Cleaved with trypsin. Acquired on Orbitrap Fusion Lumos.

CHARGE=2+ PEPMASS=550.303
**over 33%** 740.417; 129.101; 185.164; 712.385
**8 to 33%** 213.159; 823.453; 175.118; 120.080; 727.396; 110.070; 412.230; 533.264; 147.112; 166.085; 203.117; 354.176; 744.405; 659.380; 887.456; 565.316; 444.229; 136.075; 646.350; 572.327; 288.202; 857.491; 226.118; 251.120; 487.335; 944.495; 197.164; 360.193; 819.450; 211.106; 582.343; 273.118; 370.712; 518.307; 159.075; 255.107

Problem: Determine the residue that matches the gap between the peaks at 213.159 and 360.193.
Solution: Measured gap 147.034 versus residue mass 147.035: a match to methionine (M) with oxidation.

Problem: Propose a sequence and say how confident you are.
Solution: IVM[+15.9949]PAHFLR (prob. 0.99)

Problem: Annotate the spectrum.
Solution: y6 at 740.42, a2 at 185.16, b2 at 213.16, y7-CH4SO at 823.45, y1 at 175.12, F immonium at 120.08, H immonium at 110.07, y7-CH4SO²⁺ at 412.23, y7 at 887.46, y7²⁺ at 444.23, y4 at 572.33, y2 at 288.20, b3 at 360.19, y6²⁺ at 370.71, parent-CH4SO²⁺ at 518.31

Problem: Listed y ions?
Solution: y1, y2, y4, y6 and y7.

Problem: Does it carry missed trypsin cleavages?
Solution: Missed sites: 0.

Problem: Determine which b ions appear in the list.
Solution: b2 and b3.

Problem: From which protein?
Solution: Acyl-(Acyl-carrier-protein) desaturase (Fjoh_0968, A5FLC3), residues 233 to 241.